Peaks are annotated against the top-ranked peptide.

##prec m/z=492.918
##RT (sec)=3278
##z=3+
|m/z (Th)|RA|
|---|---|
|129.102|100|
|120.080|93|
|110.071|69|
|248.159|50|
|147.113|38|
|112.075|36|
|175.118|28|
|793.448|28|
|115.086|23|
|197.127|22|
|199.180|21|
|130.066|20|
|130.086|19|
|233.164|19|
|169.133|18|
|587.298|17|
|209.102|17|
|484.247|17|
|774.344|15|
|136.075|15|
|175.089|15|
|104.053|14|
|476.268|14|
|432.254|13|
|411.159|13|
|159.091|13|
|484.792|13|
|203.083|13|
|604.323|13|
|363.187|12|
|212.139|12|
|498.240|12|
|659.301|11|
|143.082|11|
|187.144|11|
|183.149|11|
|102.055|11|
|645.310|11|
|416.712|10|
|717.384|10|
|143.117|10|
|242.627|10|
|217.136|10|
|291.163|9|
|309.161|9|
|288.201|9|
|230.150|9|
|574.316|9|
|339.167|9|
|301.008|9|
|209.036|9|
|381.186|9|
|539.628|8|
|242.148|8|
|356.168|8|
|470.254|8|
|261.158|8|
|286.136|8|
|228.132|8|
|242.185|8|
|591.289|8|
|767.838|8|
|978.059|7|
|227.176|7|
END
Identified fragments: y1 = 147.113 | y2 = 248.159 | y3 = 363.187 | y4 = 476.268 | y5 = 604.323 | b2 = 143.082 | b5 = 498.240 | b6 = 645.310 | b7 = 774.344 | y1-H2O = 129.102 | y1-NH3 = 130.086 | y2-H2O = 230.150 | y5-NH3 = 587.298 | a2 = 115.086 | internal-AHF = 356.168 | internal-EVQI = 470.254 | E immonium = 102.055 | H immonium = 110.071 | F immonium = 120.080
Best match: AAAHFFEVQIDTK 99%
PTMs: none; Theoretical neutral mass: 1475.7409 Da; Residues whose order the peaks leave open: A3-F5

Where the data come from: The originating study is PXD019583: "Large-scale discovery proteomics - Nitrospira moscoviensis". Sample source (organism): Nitrospira moscoviensis. Experimental condition: run type: fraction series; strain: M-1; genome: NZ_CP011801.1; material: cells; medium: NOB mineral salts medium with nitrite; setting: membrane bioreactor, steady state; extract: soluble protein fraction, high pH reversed-phase fractionated; fraction: high pH fraction 6. Digestion: trypsin. The experiment used Q Exactive as its mass spectrometer.